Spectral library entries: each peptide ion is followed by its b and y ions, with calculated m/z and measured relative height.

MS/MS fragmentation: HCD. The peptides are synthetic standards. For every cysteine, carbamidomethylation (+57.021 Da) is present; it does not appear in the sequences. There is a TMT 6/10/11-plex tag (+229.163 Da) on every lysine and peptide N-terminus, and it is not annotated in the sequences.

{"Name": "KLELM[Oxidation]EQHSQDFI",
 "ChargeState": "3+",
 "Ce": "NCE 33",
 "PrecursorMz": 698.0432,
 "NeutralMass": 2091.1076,
 "mz": [132.102, 279.170, 294.218, 350.760, 415.281, 471.823, 522.256, 545.341, 609.862, 673.891, 742.421, 746.347, 785.937, 907.480, 1346.775],
 "h": [7, 19, 7, 7, 37, 15, 4, 15, 48, 100, 44, 7, 15, 11, 4],
 "assignment": ["y1", "y2", "b1++", "b2++", "b3++", "b4++", "y4", "b5++", "b6++", "b7++", "b8++", "y6", "b9++", "b11++", "b7"]}

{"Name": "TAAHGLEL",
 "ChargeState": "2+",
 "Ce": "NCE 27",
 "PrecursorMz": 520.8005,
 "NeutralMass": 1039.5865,
 "mz": [261.145, 305.679, 334.190, 374.229, 390.732, 431.250, 455.253, 473.292, 568.309, 610.351, 667.372, 780.457],
 "h": [4, 11, 62, 1, 47, 1, 100, 7, 2, 7, 3, 2],
 "assignment": ["y2", "b4++", "b5++", "y3", "b6++", "y4", "b7++", "b3", "y5", "b4", "b5", "b6"]}

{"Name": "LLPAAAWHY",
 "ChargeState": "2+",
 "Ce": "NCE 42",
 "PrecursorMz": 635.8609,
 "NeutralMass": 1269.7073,
 "mz": [182.081, 319.140, 324.150, 343.254, 456.338, 505.219, 553.391, 624.428, 695.465, 766.502, 815.383, 952.582],
 "h": [1, 39, 9, 61, 100, 3, 5, 47, 81, 60, 1, 5],
 "assignment": ["y1", "y2", "y5++", "b1", "b2", "y3", "b3", "b4", "b5", "b6", "y7", "b7"]}

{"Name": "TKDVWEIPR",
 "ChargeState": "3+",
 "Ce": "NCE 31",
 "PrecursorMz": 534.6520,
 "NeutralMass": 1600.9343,
 "mz": [175.119, 272.172, 331.218, 344.742, 385.256, 402.255, 451.789, 514.298, 544.829, 609.350, 636.369, 665.892, 700.378, 714.419, 799.446, 914.473, 1217.693],
 "h": [14, 8, 2, 5, 27, 98, 16, 4, 20, 100, 6, 48, 12, 11, 33, 2, 1],
 "assignment": ["y1", "y2", "b1", "b2++", "y3", "b3++", "b4++", "y4", "b5++", "b6++", "y8++", "b7++", "y5", "b8++", "y6", "y7", "b6"]}